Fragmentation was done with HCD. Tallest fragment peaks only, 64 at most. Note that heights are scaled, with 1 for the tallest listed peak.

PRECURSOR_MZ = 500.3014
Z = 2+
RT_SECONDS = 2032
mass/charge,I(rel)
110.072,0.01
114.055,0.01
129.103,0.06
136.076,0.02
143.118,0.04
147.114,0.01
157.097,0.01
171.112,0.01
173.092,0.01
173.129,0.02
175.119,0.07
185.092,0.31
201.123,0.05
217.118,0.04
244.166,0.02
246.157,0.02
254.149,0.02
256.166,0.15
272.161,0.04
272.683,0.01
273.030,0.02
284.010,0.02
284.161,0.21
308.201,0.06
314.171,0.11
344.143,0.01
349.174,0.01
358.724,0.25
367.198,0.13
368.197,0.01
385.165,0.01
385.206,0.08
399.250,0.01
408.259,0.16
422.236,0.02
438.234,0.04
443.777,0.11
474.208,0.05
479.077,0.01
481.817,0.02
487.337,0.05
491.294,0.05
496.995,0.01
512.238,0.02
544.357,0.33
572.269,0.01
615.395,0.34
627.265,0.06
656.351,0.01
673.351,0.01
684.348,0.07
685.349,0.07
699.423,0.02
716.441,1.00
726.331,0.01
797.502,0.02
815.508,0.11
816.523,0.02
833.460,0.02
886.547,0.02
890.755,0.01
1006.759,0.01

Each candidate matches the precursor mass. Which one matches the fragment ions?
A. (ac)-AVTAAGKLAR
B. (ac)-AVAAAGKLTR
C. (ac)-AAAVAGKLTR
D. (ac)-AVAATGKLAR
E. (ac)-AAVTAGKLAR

E, namely (ac)-AAVTAGKLAR. Per candidate, the matched b and y ions number 12 for A, 7 for B, 7 for C, 11 for D and 17 for E.

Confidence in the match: 0.99
Interpreted peaks:
m/z 175.12: y1
m/z 246.16: y2
m/z 487.34: y4
m/z 544.36: y5
m/z 272.68: y5^2
m/z 615.40: y6
m/z 308.20: y6^2
m/z 716.44: y7
m/z 358.72: y7^2
m/z 815.51: y8
m/z 408.26: y8^2
m/z 886.55: y9
m/z 443.78: y9^2
m/z 114.06: b1
m/z 185.09: b2
m/z 284.16: b3
m/z 385.21: b4
m/z 797.50: y8-18
m/z 399.25: y8-18^2
m/z 367.20: b4-18
m/z 438.23: b5-18
m/z 157.10: a2
m/z 256.17: a3
m/z 491.29: precursor-18^2
m/z 143.12: internal-AV-28
m/z 171.11: internal-AV
m/z 173.09: internal-TA
m/z 173.13: internal-VT-28
m/z 201.12: internal-VT
m/z 254.15: internal-AVT-18
m/z 272.16: internal-AVT